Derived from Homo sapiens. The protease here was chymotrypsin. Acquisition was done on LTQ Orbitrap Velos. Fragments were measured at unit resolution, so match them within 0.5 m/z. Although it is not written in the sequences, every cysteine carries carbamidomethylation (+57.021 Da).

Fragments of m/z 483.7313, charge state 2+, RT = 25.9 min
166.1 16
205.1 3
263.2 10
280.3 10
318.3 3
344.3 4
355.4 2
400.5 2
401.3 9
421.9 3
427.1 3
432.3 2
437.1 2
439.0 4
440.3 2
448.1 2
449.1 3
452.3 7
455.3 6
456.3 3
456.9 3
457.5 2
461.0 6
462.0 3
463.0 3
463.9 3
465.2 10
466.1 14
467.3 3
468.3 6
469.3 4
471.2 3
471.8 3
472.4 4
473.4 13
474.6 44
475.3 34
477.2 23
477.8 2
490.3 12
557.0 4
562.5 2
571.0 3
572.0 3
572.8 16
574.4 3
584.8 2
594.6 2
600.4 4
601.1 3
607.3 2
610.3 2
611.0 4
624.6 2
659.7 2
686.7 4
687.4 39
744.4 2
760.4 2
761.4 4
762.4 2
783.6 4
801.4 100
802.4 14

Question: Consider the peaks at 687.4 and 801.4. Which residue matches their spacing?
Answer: Gap of 114.0 observed, consistent with residue mass 114.0 for asparagine (N).

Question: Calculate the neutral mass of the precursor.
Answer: 965.448 Da, obtained as 2 × (m/z − 1.00728).

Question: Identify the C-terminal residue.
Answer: F (phenylalanine).

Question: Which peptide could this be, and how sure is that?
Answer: SPYEPLNF (0.99)

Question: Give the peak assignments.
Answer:
y1	166.1
y2	280.3
y4	490.3
b4	477.2
b5	574.4
b6	687.4
b7	801.4
y2-17	263.2
precursor-18^2	474.6
b7 isotope	802.4

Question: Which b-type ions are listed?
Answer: b4, b5, b6 and b7.

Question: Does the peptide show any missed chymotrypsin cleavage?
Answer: Yes: after Y3 and L6 (2 in all).

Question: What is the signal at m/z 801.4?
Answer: m/z 801.4, ion b7, the first 7 residues (SPYEPLN), charge 1+.

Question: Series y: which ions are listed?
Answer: y1, y2 and y4.